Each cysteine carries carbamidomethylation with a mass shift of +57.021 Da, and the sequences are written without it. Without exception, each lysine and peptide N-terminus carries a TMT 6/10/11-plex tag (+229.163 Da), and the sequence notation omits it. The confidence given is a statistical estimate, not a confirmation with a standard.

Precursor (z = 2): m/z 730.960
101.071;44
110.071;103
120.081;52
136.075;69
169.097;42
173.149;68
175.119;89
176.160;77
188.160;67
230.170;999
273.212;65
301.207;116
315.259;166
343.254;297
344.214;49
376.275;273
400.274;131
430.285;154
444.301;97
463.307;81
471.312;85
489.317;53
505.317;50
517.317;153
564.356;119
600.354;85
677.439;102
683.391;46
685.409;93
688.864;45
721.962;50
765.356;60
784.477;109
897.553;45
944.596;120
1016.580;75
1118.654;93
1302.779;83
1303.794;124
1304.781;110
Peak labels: y1 = 376.275; y2 = 463.307; y3 = 564.356; y4 = 677.439; y7 = 944.596; y9 = 1118.654; b1 = 343.254; b2 = 430.285; b3 = 517.317; b5 = 685.409; b6 = 784.477; b7 = 897.553; a1 = 315.259; int. PA = 169.097; whole tag = 230.170
Proposed peptides:
* LSSPAVITSK (prob. 99%)
Modifications: only the fixed ones
Matched intensity: 60%
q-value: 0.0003
Precursor neutral mass: 1459.905 Da
Residues whose order the peaks leave open: P4-A5

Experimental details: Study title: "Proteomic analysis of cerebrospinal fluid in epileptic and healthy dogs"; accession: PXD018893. Species sampled: Canis lupus familiaris. Experimental condition: material: cerebrospinal fluid. Protease: trypsin. Spectra from Q Exactive Plus.